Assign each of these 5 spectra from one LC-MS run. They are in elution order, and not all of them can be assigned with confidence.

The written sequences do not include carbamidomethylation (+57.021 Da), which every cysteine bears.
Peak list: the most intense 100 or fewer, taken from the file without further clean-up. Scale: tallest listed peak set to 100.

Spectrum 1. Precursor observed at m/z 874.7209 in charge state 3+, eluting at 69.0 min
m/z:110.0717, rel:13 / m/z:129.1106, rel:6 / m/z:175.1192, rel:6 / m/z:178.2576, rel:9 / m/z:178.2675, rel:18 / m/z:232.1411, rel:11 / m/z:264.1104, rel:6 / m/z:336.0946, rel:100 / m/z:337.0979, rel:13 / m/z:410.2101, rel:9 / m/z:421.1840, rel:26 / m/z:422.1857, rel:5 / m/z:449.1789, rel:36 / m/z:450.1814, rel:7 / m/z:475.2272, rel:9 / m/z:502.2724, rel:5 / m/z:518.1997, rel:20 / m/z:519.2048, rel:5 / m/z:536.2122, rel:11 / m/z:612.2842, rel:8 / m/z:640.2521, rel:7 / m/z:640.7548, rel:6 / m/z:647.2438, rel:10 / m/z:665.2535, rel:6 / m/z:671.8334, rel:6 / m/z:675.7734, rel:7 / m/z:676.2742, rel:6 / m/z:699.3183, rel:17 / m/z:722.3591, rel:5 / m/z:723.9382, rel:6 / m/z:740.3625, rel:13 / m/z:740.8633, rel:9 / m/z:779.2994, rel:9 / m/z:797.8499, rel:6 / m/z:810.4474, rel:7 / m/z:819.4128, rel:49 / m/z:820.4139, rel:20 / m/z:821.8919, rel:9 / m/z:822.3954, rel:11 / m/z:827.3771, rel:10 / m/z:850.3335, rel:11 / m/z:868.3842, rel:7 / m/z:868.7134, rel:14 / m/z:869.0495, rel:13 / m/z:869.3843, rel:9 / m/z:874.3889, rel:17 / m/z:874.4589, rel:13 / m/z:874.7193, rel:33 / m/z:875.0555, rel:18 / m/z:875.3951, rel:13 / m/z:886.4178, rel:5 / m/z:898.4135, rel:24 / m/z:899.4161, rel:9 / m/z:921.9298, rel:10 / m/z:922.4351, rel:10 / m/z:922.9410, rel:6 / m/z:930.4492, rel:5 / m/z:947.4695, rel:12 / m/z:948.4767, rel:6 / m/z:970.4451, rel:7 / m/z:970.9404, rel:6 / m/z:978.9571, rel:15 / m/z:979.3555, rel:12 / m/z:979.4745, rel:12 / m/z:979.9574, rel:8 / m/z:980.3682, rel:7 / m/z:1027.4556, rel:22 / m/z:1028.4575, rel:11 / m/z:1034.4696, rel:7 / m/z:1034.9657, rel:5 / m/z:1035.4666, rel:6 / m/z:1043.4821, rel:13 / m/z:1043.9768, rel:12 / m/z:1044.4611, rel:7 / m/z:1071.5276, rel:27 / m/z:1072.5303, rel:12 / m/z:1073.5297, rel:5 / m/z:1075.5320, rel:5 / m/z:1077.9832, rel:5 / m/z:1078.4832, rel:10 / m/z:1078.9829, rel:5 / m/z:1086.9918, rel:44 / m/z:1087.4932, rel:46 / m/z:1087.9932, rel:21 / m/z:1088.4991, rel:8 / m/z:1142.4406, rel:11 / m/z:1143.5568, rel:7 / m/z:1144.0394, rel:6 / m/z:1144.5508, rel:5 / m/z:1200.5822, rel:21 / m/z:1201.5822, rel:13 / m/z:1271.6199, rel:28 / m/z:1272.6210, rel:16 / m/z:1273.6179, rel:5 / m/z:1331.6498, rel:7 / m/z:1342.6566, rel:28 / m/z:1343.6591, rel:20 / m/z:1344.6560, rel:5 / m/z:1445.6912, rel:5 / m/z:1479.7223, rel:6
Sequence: AHGDLSEN[+0.9840]AEYHAAKEAQSHNEGR
Match confidence: moderate, 65%
Not ruled out: AHGDLSENAEYHAAKEAQSHNEGR at M+1, very weak, 25%
The 1 Da shift has two readings: isotope or deamidation.
Observed mass: 2621.141 Da
Peak labels (top candidate):
* 110.0717 = Imm-H
* 175.1192 = y1
* 232.1411 = y2
* 475.2272 = y4
* 612.2842 = y5
* 699.3183 = y6
* 827.3771 = y7
* 868.7134 = parent-18^3
* 869.0495 = parent-18^3 isotope
* 869.3843 = parent-18^3 2nd isotope
* 874.7193 = parent^3
* 875.0555 = parent^3 isotope
* 875.3951 = parent^3 2nd isotope
* 898.4135 = y8
* 899.4161 = y8 isotope
* 1027.4556 = y9
* 1028.4575 = y9 isotope

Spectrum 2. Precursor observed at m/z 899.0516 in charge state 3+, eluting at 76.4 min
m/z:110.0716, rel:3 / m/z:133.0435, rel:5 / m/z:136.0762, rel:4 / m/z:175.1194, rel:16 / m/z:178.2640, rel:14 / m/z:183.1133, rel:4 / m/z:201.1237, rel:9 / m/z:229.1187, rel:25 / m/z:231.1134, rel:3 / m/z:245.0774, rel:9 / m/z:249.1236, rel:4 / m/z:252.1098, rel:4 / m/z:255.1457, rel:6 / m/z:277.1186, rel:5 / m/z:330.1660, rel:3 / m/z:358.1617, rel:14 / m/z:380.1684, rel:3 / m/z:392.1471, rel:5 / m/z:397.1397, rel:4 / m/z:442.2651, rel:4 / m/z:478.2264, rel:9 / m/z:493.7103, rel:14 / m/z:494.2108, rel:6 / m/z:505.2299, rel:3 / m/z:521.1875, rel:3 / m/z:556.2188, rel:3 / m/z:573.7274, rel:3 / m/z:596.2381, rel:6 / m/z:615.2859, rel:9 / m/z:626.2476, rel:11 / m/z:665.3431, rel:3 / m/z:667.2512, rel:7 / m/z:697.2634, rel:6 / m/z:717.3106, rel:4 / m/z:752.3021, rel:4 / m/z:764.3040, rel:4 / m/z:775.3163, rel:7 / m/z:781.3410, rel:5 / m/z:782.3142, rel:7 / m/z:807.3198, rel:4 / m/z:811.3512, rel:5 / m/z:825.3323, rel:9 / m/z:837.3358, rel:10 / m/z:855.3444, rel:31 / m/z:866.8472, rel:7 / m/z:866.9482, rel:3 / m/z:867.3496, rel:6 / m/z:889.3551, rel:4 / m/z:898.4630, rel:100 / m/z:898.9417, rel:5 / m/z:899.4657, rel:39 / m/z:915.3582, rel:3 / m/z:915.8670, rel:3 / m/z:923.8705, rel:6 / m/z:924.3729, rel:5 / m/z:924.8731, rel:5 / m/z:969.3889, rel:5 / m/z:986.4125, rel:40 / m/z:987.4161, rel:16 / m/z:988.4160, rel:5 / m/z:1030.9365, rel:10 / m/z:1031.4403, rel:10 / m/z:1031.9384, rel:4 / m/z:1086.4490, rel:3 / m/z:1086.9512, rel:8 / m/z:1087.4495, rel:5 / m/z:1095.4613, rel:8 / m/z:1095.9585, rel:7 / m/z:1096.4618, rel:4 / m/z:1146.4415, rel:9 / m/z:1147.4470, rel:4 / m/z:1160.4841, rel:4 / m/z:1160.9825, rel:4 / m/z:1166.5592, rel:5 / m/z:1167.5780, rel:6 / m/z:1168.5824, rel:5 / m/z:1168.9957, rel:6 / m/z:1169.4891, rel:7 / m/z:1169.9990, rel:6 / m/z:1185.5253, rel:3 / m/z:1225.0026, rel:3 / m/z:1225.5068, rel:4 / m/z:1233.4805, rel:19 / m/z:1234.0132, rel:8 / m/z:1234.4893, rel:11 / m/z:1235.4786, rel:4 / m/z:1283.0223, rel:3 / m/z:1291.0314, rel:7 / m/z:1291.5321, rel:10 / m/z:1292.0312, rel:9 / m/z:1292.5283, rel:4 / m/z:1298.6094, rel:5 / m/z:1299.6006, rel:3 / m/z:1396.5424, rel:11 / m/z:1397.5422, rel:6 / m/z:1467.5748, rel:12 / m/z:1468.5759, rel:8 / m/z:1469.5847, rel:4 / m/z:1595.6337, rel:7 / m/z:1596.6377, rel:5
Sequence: IDEFETINHQAYSCPNCHSTDR at M+1
Match confidence: very strong, 99%
Calculated mass: 2693.1235 Da
Observed mass: 2694.133 Da (M+1 peak)
Peak labels:
* 110.0716 = Imm-H
* 133.0435 = Imm-C(cam)
* 136.0762 = Imm-Y
* 175.1194 = y1
* 201.1237 = a2
* 229.1187 = b2
* 245.0774 = int(DE)
* 249.1236 = int(EF-28)
* 252.1098 = int(NH)
* 277.1186 = int(EF)
* 330.1660 = a3
* 358.1617 = b3
* 380.1684 = int(NHQ)
* 392.1471 = int(DEF)
* 478.2264 = y4
* 493.7103 = y8^2
* 494.2108 = y8^2 isotope
* 505.2299 = b4
* 521.1875 = int(DEFE)
* 573.7274 = y9^2
* 615.2859 = y5
* 717.3106 = b6-18
* 775.3163 = y6
* 866.8472 = y14^2
* 867.3496 = y14^2 isotope
* 889.3551 = y7
* 915.3582 = y15-17^2
* 915.8670 = y15-17^2 isotope
* 923.8705 = y15^2
* 924.3729 = y15^2 isotope
* 924.8731 = y15^2 2nd isotope
* 969.3889 = y8-17
* 986.4125 = y8
* 987.4161 = y8 isotope
* 988.4160 = y8 2nd isotope
* 1030.9365 = y17^2
* 1031.4403 = y17^2 isotope
* 1031.9384 = y17^2 2nd isotope
* 1086.4490 = y18-18^2
* 1086.9512 = y18-17^2
* 1087.4495 = y18-17^2 isotope
* 1095.4613 = y18^2
* 1095.9585 = y18^2 isotope
* 1096.4618 = y18^2 2nd isotope
* 1146.4415 = y9
* 1147.4470 = y9 isotope
* 1160.4841 = y19-17^2
* 1160.9825 = y19-17^2 isotope
* 1168.9957 = y19^2
* 1169.4891 = y19^2 isotope
* 1169.9990 = y19^2 2nd isotope
* 1233.4805 = y10
* 1234.4893 = y10 isotope
* 1291.0314 = y21^2
* 1291.5321 = y21^2 isotope
* 1292.0312 = y21^2 2nd isotope
* 1292.5283 = y21^2 3rd isotope
* 1298.6094 = b11
* 1396.5424 = y11
* 1397.5422 = y11 isotope
* 1467.5748 = y12
* 1468.5759 = y12 isotope
* 1469.5847 = y12 2nd isotope
* 1595.6337 = y13
* 1596.6377 = y13 isotope

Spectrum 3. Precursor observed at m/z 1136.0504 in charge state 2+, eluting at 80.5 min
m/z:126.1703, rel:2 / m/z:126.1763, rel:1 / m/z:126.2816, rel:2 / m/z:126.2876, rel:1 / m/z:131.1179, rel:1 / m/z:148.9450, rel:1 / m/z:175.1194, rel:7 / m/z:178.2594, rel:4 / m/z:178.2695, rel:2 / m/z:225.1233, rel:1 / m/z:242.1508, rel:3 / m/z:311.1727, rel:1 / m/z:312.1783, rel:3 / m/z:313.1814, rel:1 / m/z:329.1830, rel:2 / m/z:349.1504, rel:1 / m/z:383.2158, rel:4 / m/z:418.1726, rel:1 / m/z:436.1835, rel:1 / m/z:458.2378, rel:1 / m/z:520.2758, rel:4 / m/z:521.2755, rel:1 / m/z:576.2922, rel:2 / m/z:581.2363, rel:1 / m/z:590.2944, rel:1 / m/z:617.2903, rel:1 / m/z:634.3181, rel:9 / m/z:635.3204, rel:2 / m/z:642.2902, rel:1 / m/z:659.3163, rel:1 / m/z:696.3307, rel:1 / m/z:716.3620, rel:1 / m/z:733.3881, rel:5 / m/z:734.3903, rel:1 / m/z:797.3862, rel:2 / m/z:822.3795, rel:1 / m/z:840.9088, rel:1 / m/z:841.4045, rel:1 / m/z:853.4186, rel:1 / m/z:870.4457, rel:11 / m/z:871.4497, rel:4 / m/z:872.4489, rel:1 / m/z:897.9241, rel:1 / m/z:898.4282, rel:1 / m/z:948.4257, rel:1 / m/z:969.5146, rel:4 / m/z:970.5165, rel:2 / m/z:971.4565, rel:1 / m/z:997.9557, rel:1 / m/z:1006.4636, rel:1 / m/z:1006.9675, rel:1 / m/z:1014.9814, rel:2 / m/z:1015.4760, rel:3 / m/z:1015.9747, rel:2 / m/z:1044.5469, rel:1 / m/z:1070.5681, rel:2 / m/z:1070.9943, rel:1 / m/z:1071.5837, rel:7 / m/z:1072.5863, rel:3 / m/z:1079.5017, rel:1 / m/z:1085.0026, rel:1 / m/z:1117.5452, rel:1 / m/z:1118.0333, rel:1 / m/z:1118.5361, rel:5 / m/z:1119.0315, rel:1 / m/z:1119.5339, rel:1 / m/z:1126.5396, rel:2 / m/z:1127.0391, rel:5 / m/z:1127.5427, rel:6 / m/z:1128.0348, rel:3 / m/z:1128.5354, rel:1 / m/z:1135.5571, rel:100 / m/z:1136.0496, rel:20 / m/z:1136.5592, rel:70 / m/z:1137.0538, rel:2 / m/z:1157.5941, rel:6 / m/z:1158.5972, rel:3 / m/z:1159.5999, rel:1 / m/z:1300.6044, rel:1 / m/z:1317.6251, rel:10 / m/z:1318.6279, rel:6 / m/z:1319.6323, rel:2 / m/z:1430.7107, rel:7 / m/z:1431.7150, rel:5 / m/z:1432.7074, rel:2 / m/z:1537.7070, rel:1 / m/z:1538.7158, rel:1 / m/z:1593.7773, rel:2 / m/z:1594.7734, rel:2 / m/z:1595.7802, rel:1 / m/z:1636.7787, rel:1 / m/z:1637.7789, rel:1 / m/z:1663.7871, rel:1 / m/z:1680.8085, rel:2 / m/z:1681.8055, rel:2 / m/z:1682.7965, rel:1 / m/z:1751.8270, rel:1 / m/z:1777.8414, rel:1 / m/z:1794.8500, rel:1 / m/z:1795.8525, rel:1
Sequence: LQSFNSYLCSTVHVNHAHR at M+1
Match confidence: very strong, 99%
Calculated mass: 2269.0811 Da
Observed mass: 2270.086 Da (M+1 peak)
Peak labels:
* 175.1194 = y1
* 225.1233 = b2-17
* 242.1508 = b2
* 311.1727 = b3-18
* 312.1783 = y2
* 313.1814 = y2 isotope
* 329.1830 = b3
* 349.1504 = int(SFN)
* 383.2158 = y3
* 436.1835 = int(SFNS)
* 458.2378 = b4-18
* 520.2758 = y4
* 521.2755 = y4 isotope
* 590.2944 = b5
* 617.2903 = y5-17
* 634.3181 = y5
* 635.3204 = y5 isotope
* 659.3163 = y11^2
* 716.3620 = y6-17
* 733.3881 = y6
* 734.3903 = y6 isotope
* 797.3862 = y13^2
* 822.3795 = b7-18
* 840.9088 = y14^2
* 841.4045 = y14^2 isotope
* 853.4186 = y7-17
* 870.4457 = y7
* 871.4497 = y7 isotope
* 872.4489 = y7 2nd isotope
* 897.9241 = y15^2
* 898.4282 = y15^2 isotope
* 969.5146 = y8
* 970.5165 = y8 isotope
* 971.4565 = y16^2
* 1006.4636 = y17-17^2
* 1006.9675 = y17-17^2 isotope
* 1014.9814 = y17^2
* 1015.4760 = y17^2 isotope
* 1015.9747 = y17^2 2nd isotope
* 1070.5681 = y9
* 1126.5396 = parent-18^2
* 1127.0391 = parent-17^2
* 1127.5427 = parent-17^2 isotope
* 1128.0348 = parent-17^2 2nd isotope
* 1128.5354 = parent-17^2 3rd isotope
* 1135.5571 = parent^2
* 1136.0496 = parent^2 isotope
* 1157.5941 = y10
* 1158.5972 = y10 isotope
* 1159.5999 = y10 2nd isotope
* 1300.6044 = y11-17
* 1317.6251 = y11
* 1318.6279 = y11 isotope
* 1319.6323 = y11 2nd isotope
* 1430.7107 = y12
* 1431.7150 = y12 isotope
* 1432.7074 = y12 2nd isotope
* 1537.7070 = b13
* 1538.7158 = b13 isotope
* 1593.7773 = y13
* 1594.7734 = y13 isotope
* 1595.7802 = y13 2nd isotope
* 1636.7787 = b14
* 1637.7789 = b14 isotope
* 1663.7871 = y14-17
* 1680.8085 = y14
* 1681.8055 = y14 isotope
* 1682.7965 = y14 2nd isotope
* 1794.8500 = y15
* 1795.8525 = y15 isotope

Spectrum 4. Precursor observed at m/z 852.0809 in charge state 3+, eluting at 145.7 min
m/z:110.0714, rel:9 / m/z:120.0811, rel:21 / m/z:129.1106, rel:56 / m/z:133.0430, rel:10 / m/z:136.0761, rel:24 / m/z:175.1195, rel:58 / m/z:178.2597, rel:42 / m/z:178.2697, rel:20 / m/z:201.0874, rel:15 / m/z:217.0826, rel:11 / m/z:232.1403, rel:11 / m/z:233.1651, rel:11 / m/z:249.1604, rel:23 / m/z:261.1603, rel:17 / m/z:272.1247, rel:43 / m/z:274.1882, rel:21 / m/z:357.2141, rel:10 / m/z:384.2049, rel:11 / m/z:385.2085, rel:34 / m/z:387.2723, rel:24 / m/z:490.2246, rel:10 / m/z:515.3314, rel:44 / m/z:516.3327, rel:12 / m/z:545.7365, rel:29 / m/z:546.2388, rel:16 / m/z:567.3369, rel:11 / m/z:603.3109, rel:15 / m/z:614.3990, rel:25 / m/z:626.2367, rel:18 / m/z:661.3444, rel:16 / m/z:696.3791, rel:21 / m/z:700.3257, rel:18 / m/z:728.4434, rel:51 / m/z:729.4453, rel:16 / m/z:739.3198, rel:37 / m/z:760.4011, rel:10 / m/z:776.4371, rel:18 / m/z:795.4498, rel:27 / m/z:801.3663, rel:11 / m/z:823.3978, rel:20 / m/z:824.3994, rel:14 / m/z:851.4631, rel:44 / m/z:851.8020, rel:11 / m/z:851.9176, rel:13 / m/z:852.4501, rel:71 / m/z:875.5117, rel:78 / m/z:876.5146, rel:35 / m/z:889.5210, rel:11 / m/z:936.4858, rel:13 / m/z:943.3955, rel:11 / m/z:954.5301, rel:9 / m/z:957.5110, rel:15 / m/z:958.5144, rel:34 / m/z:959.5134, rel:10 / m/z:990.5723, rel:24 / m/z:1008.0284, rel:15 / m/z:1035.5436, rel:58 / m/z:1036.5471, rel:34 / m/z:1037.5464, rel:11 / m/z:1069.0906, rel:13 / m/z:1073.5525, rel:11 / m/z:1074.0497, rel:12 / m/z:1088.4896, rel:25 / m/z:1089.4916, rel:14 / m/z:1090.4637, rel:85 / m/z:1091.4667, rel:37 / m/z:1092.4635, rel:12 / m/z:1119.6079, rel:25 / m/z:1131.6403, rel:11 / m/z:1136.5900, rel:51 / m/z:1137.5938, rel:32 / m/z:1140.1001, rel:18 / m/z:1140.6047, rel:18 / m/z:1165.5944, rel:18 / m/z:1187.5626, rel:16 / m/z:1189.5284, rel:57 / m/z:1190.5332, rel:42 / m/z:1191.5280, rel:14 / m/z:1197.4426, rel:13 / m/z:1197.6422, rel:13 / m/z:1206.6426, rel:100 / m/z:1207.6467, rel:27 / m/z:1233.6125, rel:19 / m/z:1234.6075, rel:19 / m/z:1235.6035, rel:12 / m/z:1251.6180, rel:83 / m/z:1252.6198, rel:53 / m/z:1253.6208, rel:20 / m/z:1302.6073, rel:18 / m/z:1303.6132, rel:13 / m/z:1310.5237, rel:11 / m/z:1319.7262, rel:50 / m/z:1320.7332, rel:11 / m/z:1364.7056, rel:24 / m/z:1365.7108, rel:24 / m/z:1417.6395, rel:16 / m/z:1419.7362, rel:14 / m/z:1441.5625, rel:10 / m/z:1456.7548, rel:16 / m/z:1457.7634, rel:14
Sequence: FVHQGMTSSDVLDTCFNVQLVR at M+1
Match confidence: very strong, 99%
Calculated mass: 2552.2152 Da
Observed mass: 2553.221 Da (M+1 peak)
Peak labels:
* 110.0714 = Imm-H
* 120.0811 = Imm-F
* 133.0430 = Imm-C(cam)
* 175.1195 = y1
* 217.0826 = int(DT)
* 274.1882 = y2
* 384.2049 = b3
* 387.2723 = y3
* 515.3314 = y4
* 516.3327 = y4 isotope
* 545.7365 = b10^2
* 546.2388 = b10^2 isotope
* 614.3990 = y5
* 700.3257 = b6
* 728.4434 = y6
* 729.4453 = y6 isotope
* 801.3663 = b7
* 875.5117 = y7
* 876.5146 = y7 isotope
* 1035.5436 = y8
* 1036.5471 = y8 isotope
* 1037.5464 = y8 2nd isotope
* 1090.4637 = b10
* 1091.4667 = b10 isotope
* 1092.4635 = b10 2nd isotope
* 1136.5900 = y9
* 1137.5938 = y9 isotope
* 1189.5284 = b11
* 1190.5332 = b11 isotope
* 1191.5280 = b11 2nd isotope
* 1233.6125 = y10-18
* 1234.6075 = y10-18 isotope
* 1235.6035 = y10-18 2nd isotope
* 1251.6180 = y10
* 1252.6198 = y10 isotope
* 1253.6208 = y10 2nd isotope
* 1302.6073 = b12
* 1303.6132 = b12 isotope
* 1364.7056 = y11
* 1365.7108 = y11 isotope
* 1417.6395 = b13

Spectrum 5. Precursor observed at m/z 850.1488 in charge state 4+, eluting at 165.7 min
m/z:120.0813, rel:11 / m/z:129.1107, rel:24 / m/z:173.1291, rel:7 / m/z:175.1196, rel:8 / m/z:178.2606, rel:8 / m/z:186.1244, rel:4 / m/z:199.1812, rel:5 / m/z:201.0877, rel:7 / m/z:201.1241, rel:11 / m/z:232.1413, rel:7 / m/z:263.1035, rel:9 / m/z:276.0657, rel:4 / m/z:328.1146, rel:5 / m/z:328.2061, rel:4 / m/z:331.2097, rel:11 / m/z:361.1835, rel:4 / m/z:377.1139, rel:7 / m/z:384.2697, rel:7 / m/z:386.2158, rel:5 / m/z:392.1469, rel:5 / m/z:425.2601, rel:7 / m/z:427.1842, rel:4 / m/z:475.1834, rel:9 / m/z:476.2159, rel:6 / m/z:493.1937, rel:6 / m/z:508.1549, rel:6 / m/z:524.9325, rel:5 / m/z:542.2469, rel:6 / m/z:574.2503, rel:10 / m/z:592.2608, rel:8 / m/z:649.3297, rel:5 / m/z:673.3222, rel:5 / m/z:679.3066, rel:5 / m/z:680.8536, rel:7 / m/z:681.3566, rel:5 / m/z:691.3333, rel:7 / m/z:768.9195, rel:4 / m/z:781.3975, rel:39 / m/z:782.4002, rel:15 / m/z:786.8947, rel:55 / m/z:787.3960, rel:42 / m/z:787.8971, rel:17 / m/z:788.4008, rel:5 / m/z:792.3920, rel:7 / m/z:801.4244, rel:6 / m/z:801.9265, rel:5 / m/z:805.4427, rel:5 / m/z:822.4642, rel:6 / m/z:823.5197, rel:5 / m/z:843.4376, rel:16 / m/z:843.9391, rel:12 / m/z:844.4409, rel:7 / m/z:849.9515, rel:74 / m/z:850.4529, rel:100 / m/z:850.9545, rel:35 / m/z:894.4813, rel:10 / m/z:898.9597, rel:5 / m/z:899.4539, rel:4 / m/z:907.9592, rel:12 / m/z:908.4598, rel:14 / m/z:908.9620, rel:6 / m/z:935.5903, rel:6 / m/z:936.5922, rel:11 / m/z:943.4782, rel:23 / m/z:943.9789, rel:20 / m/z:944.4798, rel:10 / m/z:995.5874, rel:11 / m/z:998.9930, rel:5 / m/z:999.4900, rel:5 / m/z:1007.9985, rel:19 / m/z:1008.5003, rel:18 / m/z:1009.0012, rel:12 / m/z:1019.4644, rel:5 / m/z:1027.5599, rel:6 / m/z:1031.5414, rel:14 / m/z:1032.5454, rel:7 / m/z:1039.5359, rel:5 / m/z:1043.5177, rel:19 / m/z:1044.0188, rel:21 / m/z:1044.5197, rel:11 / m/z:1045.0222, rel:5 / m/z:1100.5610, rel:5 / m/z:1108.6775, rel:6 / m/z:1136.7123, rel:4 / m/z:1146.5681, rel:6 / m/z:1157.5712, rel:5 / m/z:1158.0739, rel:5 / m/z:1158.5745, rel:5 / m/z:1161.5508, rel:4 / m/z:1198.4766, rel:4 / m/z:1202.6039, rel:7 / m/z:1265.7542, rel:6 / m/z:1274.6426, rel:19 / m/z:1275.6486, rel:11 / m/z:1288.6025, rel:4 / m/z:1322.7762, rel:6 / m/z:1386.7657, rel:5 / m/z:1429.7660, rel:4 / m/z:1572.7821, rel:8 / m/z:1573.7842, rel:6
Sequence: FDETVVMTCDLAEAELPDTLDHLPTHDVGR at M+1
Match confidence: very strong, 99%
Calculated mass: 3395.5650 Da
Observed mass: 3396.566 Da (M+1 peak)
Peak labels:
* 120.0813 = Imm-F
* 173.1291 = int(TV-28)
* 175.1196 = y1
* 201.0877 = int(AE)
* 201.1241 = int(TV)
* 232.1413 = y2
* 263.1035 = b2
* 276.0657 = int(CD)
* 331.2097 = y3
* 377.1139 = int(TCD)
* 392.1469 = b3
* 475.1834 = b4-18
* 493.1937 = b4
* 508.1549 = int(MTCD)
* 524.9325 = y14^3
* 542.2469 = int(PDTLD)
* 574.2503 = b5-18
* 592.2608 = b5
* 673.3222 = b6-18
* 679.3066 = int(PDTLDH)
* 680.8536 = y12^2
* 681.3566 = y12^2 isotope
* 691.3333 = b6
* 781.3975 = y7
* 782.4002 = y7 isotope
* 786.8947 = y14^2
* 787.3960 = y14^2 isotope
* 787.8971 = y14^2 2nd isotope
* 788.4008 = y14^2 3rd isotope
* 843.4376 = y15^2
* 843.9391 = y15^2 isotope
* 844.4409 = y15^2 2nd isotope
* 894.4813 = y8
* 898.9597 = y16-18^2
* 899.4539 = y16-18^2 isotope
* 907.9592 = y16^2
* 908.4598 = y16^2 isotope
* 908.9620 = y16^2 2nd isotope
* 943.4782 = y17^2
* 943.9789 = y17^2 isotope
* 944.4798 = y17^2 2nd isotope
* 998.9930 = y18-18^2
* 999.4900 = y18-18^2 isotope
* 1007.9985 = y18^2
* 1008.5003 = y18^2 isotope
* 1009.0012 = y18^2 2nd isotope
* 1031.5414 = y9
* 1032.5454 = y9 isotope
* 1043.5177 = y19^2
* 1044.0188 = y19^2 isotope
* 1044.5197 = y19^2 2nd isotope
* 1045.0222 = y19^2 3rd isotope
* 1146.5681 = y10
* 1157.5712 = y21^2
* 1158.0739 = y21^2 isotope
* 1158.5745 = y21^2 2nd isotope
* 1198.4766 = b10
* 1572.7821 = y14
* 1573.7842 = y14 isotope

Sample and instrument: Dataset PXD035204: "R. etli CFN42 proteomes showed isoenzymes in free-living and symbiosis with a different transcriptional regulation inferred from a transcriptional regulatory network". Material from Rhizobium etli CFN 42 was analysed. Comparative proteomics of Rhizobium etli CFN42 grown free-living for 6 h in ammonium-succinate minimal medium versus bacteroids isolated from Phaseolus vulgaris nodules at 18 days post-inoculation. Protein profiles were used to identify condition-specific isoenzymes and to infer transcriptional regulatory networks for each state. The sample: strain: CFN42; material: free-living cells; setting: free-living culture; time: 6 h growth; medium: minimal medium with ammonium chloride and succinate. The peptides result from digestion with trypsin. Fragmentation: HCD; instrument: LTQ.